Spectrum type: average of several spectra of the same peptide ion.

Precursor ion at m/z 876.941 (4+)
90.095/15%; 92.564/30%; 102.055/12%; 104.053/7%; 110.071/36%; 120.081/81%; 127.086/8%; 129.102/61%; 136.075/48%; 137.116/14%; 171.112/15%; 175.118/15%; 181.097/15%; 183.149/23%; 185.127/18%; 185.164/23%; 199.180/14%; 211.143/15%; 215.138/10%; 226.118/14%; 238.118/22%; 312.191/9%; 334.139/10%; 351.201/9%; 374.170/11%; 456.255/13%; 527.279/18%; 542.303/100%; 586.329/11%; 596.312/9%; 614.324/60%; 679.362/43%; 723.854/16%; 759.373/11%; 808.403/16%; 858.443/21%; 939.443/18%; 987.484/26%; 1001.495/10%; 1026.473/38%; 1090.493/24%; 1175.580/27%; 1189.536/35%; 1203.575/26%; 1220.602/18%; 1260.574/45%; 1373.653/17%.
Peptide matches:
1. RAVEGTPFECLKDAFVGPTLIAYSMEHPGAAAR (prob. 99%)
Modified residues: none; Chemical formula: C156H242N42O46S2; Protein match: Large ribosomal subunit protein uL10 (rplJ, P0A7J3)
Ions assigned: 542.303 y6, 120.081 immonium F, 614.324 b6, 136.075 immonium Y, 1260.574 y12, 679.362 y7, 1026.473 y10, 110.071 immonium H, 1189.536 y11, 1175.580 a11, 987.484 b9, 1203.575 b11, 1090.493 b10, 858.443 b8, 939.443 y9, 185.127 internal IA, 1373.653 y13, 808.403 y8, 723.854 b13++, 175.118 y1, 171.112 internal AV, 226.118 internal PGA, 456.255 b4, 102.055 immonium E, 586.329 a6, 374.170 internal PFE, 759.373 b14++, 1001.495 b19-NH3++, 215.138 internal TL, 334.139 internal DAF, 312.191 internal PTL, 596.312 b6-H2O, 104.053 immonium M

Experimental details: The sample was taken from Escherichia coli. Note that fragmentation was by HCD.